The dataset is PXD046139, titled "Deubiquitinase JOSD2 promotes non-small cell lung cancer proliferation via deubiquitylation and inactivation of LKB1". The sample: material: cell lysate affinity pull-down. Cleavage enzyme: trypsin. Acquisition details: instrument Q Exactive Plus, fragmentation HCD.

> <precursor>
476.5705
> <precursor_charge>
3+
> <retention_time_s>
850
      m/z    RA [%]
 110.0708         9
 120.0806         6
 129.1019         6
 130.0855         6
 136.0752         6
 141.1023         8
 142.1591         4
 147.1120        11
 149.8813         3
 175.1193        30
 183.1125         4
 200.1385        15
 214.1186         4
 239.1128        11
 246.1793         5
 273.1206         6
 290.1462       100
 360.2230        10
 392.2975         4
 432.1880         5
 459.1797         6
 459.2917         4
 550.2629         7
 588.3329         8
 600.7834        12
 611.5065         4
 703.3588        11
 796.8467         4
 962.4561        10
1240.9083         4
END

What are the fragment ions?
y1 (147.1120) | y2 (246.1793) | y3 (360.2230) | y4 (459.2917) | y5 (588.3329) | y6 (703.3588) | y8 (962.4561) | y9++ (550.2629) | y10++ (600.7834) | y1-H2O (129.1019) | y1-NH3 (130.0855) | a2 (200.1385) | immonium H (110.0708)

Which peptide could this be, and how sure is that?
NLTHMQDEVNVK
Match probability: 0.99
Other candidates: none close

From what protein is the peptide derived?
Uveal autoantigen with coiled-coil domains and ankyrin repeats (UACA, Q9BZF9), residues 276 to 287.

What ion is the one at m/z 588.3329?
The peak at m/z 588.3329 is the ion y5, which here means the last 5 residues (EVNVK), charge 1+.

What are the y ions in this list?
y1, y2, y3, y4, y5, y6, y8, y9 and y10.

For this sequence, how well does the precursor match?
The m/z should be 476.5698 in theory, so the error is +1.5 ppm.